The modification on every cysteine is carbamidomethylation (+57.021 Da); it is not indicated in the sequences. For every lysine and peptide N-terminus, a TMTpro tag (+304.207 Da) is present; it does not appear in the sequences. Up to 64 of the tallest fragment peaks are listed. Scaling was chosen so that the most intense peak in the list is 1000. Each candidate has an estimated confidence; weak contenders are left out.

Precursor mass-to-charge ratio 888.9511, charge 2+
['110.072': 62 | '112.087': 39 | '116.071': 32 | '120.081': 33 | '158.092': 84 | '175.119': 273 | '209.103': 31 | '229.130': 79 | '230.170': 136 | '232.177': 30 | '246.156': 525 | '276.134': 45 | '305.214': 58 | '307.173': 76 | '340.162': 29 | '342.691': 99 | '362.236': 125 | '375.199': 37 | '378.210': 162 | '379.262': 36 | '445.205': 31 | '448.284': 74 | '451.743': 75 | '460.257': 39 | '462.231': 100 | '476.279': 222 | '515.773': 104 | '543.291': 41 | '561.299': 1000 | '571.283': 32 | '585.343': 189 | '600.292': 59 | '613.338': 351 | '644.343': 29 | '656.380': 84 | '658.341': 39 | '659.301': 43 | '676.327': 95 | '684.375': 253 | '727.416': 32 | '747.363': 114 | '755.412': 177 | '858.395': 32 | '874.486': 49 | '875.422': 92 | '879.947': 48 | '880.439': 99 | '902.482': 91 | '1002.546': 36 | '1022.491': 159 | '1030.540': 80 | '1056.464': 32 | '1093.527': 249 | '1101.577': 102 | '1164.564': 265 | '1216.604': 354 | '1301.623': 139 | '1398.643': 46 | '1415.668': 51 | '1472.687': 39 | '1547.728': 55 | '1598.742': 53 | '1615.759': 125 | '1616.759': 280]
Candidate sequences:
1) GNHAAFQADVSEAR | very strong, 99%
Modifications: only the fixed ones | Monoisotopic mass: 1775.8875 Da | Precursor mass error: +0.1 ppm | Bond coverage: 13 of 13 | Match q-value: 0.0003 | Protein match: (3R)-3-hydroxyacyl-CoA dehydrogenase (HSD17B8, Q92506) | Residues: 67-80 | Order taken from the database: none
Peak labels:
110.07  immonium H
112.09  immonium R-NH3
120.08  immonium F
158.09  y1-NH3
175.12  y1
209.10  int HA
229.13  y2-NH3
246.16  y2
276.13  int FQ
305.21  cleaved tag
362.24  b1
375.20  y3
445.21  y4-NH3
448.28  a2
462.23  y4
476.28  b2
515.77  b7++
543.29  y5-H2O
561.30  y5
585.34  a3
600.29  b9-NH3++
613.34  b3
656.38  a4
658.34  b10++
659.30  y6-NH3
676.33  y6
684.38  b4
727.42  a5
747.36  y7
755.41  b5
858.40  y8-NH3
874.49  a6
875.42  y8
879.95  p-H2O++
880.44  p-NH3++
902.48  b6
1002.55  a7
1022.49  y9
1030.54  b7
1093.53  y10
1101.58  b8
1164.56  y11
1216.60  b9
1301.62  y12
1398.64  y13-NH3
1415.67  y13

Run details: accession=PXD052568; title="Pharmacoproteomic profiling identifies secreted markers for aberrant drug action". Species sampled: Homo sapiens. The proteins were cleaved with trypsin.